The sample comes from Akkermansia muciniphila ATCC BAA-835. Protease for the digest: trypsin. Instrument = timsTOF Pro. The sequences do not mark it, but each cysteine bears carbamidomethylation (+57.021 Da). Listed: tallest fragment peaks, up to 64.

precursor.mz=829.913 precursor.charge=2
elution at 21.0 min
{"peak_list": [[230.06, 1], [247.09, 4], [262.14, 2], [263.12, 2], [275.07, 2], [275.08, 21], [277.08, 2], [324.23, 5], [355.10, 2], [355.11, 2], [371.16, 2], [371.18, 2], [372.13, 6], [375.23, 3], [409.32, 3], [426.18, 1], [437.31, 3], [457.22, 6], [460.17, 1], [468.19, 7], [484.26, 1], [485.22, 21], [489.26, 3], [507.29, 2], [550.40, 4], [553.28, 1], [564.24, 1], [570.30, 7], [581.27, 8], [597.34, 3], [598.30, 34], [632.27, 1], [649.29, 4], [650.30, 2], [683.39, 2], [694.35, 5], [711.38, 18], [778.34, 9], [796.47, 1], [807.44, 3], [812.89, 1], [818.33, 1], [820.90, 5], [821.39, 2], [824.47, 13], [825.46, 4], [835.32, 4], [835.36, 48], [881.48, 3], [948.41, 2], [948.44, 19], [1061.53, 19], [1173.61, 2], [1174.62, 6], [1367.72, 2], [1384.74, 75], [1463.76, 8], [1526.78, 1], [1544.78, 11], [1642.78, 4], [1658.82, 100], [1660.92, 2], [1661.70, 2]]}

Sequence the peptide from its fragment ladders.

Precursor (2+) at m/z 829.913: neutral mass 1657.811 Da.

Take water plus a proton (19.018) as the start and read the y series from the C-terminus:
y2 262.14: +243.12 = tentatively D + K, or R + S, order unknown
y3 375.23: +113.09 = L/I
y4 489.26: +114.03 = N
y5 649.29: +160.03 = C(+57.02)
y6 778.34: +129.05 = E
y7 835.36: +57.02 = G
y8 948.44: +113.08 = L/I
y9 1061.53: +113.09 = L/I
y10 1174.62: +113.09 = L/I
y12 1384.74: +210.12 = tentatively L/I + P, order unknown
y13 1544.78: +160.04 = C(+57.02)
From the end of the y ladder to the whole peptide (MH+): 114.04 = N

b series, reading in from the N-terminus, initial value a proton (1.007):
b2 275.08: +274.07 = tentatively C(+57.02) + N, order unknown
b3 372.13: +97.05 = P
b4 485.22: +113.09 = L/I
b5 598.30: +113.08 = L/I
b6 711.38: +113.08 = L/I
b7 824.47: +113.09 = L/I
b8 881.48: +57.01 = G

These steps get as far as NCPLLLLGECNL[gap 243.12], leaving the gaps open. Each L may be isoleucine.

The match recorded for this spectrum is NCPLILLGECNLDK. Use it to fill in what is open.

The gap of 243.12 is DK, calculated 243.122.
Its calculated mass is 1657.817 Da, and the precursor gives 1657.811.

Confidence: near certain
Assignments:
a2	247.09
y2	262.14
b2	275.08
internal PLI	324.23
b3-NH3	355.11
b3	372.13
y3	375.23
internal PLIL	437.31
a4	457.22
b4-NH3	468.19
internal CPLI	484.26
b4	485.22
y4	489.26
internal PLILL	550.40
a5	570.30
b5-NH3	581.27
b5	598.30
y5-NH3	632.27
y5	649.29
a6	683.39
b6-NH3	694.35
b6	711.38
y6	778.34
a7	796.47
b7-NH3	807.44
y7-NH3	818.33
prec-H2O++	820.90
b7	824.47
y7	835.36
b8	881.48
y8	948.44
y9	1061.53
y10	1174.62
y12-NH3	1367.72
y12	1384.74
y13-H2O	1526.78
y13	1544.78
prec	1658.82